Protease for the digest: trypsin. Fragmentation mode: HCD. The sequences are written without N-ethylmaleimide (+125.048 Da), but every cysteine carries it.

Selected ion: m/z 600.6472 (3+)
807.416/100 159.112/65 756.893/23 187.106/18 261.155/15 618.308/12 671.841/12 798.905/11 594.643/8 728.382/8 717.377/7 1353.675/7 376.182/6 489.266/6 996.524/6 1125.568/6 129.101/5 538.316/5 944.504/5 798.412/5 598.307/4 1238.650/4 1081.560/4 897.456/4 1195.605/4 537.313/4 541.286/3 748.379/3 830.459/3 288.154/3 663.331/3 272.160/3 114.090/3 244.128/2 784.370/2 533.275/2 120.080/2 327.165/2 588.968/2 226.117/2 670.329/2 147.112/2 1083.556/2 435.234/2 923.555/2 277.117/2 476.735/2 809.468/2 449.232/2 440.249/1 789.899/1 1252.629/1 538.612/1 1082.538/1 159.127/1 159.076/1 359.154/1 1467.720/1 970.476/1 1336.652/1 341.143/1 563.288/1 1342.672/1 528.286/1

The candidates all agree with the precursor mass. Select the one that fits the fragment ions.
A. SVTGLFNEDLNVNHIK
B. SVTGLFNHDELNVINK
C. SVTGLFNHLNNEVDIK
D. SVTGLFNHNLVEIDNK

Answer: D, SVTGLFNHNLVEIDNK.

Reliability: 0.99
Fragment assignments:
120.080 → imm. F
129.101 → y_1-18
147.112 → y_1
159.076 → internal-TG
159.112 → a_2
187.106 → b_2
244.128 → y_2-17
261.155 → y_2
272.160 → internal-TGL
288.154 → b_3
327.165 → b_4-18
359.154 → y_3-17
376.182 → y_3
440.249 → b_5-18
476.735 → b_9-18^2
489.266 → y_4
533.275 → b_10-18^2
538.612 → y_14^3
541.286 → y_9^2
594.643 → precursor-18^3
598.307 → y_10^2
618.308 → y_5
663.331 → y_11-17^2
671.841 → y_11^2
717.377 → y_6
728.382 → y_12^2
748.379 → y_13-17^2
756.893 → y_13^2
798.412 → y_14-18^2
798.905 → y_14-17^2
807.416 → y_14^2
830.459 → y_7
944.504 → y_8
970.476 → b_9
1081.560 → y_9
1083.556 → b_10
1195.605 → y_10
1342.672 → y_11